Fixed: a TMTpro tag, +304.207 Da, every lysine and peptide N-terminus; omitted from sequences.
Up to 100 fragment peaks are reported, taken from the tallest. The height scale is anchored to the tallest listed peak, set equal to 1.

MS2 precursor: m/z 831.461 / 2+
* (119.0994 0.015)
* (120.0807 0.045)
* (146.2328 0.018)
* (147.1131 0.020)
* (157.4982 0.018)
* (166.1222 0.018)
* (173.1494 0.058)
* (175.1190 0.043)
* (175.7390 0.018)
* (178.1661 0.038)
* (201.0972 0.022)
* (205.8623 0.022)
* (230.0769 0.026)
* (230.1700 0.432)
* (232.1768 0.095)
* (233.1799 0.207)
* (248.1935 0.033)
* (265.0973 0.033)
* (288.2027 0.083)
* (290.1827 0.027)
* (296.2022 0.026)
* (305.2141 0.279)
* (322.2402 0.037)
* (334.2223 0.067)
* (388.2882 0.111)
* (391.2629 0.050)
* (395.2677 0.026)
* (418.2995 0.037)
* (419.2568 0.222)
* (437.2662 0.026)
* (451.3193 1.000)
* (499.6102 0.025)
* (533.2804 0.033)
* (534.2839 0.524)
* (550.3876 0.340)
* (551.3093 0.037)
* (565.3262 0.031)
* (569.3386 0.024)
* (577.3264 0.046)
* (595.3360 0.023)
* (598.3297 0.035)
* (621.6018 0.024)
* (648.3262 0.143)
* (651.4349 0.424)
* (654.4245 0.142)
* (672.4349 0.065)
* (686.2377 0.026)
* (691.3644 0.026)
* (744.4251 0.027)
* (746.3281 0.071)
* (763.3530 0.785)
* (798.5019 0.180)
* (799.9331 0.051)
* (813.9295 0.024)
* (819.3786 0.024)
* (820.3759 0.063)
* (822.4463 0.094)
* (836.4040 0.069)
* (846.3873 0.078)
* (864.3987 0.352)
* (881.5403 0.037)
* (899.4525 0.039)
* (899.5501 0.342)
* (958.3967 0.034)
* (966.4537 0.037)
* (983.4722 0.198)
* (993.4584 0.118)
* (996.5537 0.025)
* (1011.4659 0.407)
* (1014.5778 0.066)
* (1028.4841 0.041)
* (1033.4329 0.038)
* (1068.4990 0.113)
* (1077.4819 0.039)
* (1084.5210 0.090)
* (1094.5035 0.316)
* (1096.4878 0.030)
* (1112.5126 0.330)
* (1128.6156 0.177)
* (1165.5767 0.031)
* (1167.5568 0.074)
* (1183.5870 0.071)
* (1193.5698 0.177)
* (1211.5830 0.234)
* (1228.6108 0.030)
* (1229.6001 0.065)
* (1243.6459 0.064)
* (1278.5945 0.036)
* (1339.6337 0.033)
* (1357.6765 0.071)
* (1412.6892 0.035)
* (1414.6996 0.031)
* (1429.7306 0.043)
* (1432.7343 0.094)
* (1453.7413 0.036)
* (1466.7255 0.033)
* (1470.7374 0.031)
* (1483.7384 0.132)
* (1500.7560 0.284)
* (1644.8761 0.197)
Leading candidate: NDNDTFTVK
Certainty: highly likely, 90%
Alternatives: none
Chemical formula: C60[13C]14H118N14[15N]4O24 | Monoisotopic mass: 1660.8917 Da | Matched intensity: 65% | Cleavages seen: 8 of 8 | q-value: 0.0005 | Measured neutral mass: 1660.907 Da
Peaks accounted for: 120.08 is imm. F, 230.08 is internal-DN, 305.21 is whole tag, 391.26 is a(1), 419.26 is b(1), 451.32 is y(1), 534.28 is b(2), 550.39 is y(2), 648.33 is b(3), 651.43 is y(3), 746.33 is b(4)-NH3, 763.35 is b(4), 798.50 is y(4), 822.45 is precursor-H2O 2+, 836.40 is a(5), 846.39 is b(5)-H2O, 864.40 is b(5), 881.54 is y(5)-H2O, 899.55 is y(5), 983.47 is a(6), 993.46 is b(6)-H2O, 1011.47 is b(6), 1014.58 is y(6), 1084.52 is a(7), 1094.50 is b(7)-H2O, 1112.51 is b(7), 1128.62 is y(7), 1183.59 is a(8), 1193.57 is b(8)-H2O, 1211.58 is b(8), 1243.65 is y(8)

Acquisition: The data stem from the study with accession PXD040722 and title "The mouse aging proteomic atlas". Origin (species): Mus musculus. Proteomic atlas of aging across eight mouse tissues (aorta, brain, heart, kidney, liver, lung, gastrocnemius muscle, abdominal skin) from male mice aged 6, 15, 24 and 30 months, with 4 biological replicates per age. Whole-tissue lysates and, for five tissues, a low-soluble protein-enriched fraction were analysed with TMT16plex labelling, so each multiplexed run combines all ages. Sample conditions: strain: C57BL/6J; genotype: wild type; mixed in run: ages 6, 15, 24 and 30 months. The digesting enzyme was trypsin. What were the spectra measured on? Orbitrap Fusion Lumos.